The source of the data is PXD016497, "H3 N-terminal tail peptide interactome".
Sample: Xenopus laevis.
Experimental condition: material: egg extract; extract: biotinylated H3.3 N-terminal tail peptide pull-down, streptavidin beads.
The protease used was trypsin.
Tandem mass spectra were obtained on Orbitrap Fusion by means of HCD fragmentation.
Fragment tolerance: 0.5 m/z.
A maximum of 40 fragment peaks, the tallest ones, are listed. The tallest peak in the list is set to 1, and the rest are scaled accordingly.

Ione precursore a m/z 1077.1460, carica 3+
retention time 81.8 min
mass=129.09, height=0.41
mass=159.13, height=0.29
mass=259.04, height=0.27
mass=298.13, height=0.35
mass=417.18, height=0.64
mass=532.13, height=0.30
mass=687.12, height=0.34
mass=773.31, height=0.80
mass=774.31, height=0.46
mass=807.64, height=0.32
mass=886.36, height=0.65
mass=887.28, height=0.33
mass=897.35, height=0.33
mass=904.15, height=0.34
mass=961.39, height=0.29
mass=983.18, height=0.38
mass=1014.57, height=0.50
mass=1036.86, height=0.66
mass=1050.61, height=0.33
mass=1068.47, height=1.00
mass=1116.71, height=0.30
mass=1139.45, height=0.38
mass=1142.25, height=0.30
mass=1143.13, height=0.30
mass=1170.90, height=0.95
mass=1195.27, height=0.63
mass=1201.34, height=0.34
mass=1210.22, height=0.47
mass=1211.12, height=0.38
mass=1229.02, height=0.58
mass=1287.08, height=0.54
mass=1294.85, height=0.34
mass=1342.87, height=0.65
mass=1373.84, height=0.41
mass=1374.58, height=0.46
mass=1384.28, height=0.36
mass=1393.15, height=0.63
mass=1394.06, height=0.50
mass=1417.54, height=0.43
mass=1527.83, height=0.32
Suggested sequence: VSEETNDDGFSQEM(ox)SLDEWKLLQDQNR - 0.90
Calculated mass: 3228.4153 Da | Precursor mass error: +0.3 ppm | Intensity explained: 48% | Backbone bonds with an ion: 11 of 26 | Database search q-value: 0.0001 | Residues whose order the peaks leave open: V1-E4, N6-D8, S11-Q12, E13-W19, L22-Q23, Q25-R27
Assigned peaks: y3 (417.18), y4 (532.13), y6 (773.31), y7 (886.36), y8 (1014.57), y15++ (961.39), y17++ (1068.47), y18++ (1142.25), y19++ (1170.90), y22++ (1342.87), y23++ (1393.15), b21++ (1229.02), b3-H2O (298.13), W immonium (159.13), y6 isotope (774.31), y7 isotope (887.28)